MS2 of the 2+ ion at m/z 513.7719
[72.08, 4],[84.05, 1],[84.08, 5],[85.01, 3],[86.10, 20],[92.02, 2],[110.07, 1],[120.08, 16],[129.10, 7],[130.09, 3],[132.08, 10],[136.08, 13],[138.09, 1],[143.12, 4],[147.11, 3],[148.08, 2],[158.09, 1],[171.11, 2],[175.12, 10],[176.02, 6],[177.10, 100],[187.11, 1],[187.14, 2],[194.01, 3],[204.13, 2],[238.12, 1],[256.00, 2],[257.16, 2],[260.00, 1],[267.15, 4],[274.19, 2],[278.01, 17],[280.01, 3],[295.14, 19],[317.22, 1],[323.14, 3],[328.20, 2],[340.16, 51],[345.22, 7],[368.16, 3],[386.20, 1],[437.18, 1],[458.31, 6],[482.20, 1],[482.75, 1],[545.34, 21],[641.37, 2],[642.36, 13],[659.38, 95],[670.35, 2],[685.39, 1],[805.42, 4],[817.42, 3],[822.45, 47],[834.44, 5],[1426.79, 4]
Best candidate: [Carbamidomethyl]-FYNSLAVR
Confidence in the match: 0.85
Elemental formula: C47H71N13O13 | Theoretical neutral mass: 1025.5294 Da | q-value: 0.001 | Residues whose order the peaks leave open: none
Fragment assignments: {"72.08": "imm. V", "86.10": "imm. L/I", "120.08": "imm. F", "136.08": "imm. Y", "143.12": "AV-CO internal", "158.09": "y1-NH3", "171.11": "AV internal", "175.12": "y1", "177.10": "a1", "257.16": "y2-NH3", "274.19": "y2", "328.20": "y3-NH3", "340.16": "a2", "345.22": "y3", "368.16": "b2", "386.20": "NSLA internal", "458.31": "y4", "482.20": "b3", "545.34": "y5", "641.37": "y6-H2O", "642.36": "y6-NH3", "659.38": "y6", "805.42": "y7-NH3", "822.45": "y7"}

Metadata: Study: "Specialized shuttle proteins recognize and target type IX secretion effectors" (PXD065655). The biological source of the sample is Flavobacterium johnsoniae. Conditions of this sample: strain: CJ1827 (streptomycin-resistant derivative of ATCC 17061); material: cell lysate; medium: Casitone Yeast Extract (CYE); extract: anti-GFP co-immunoprecipitation after DSSO cross-linking. Cleavage enzyme: trypsin. Source instrument: Q Exactive Plus. Charge deconvolution was applied to those fragments whose charge was readable.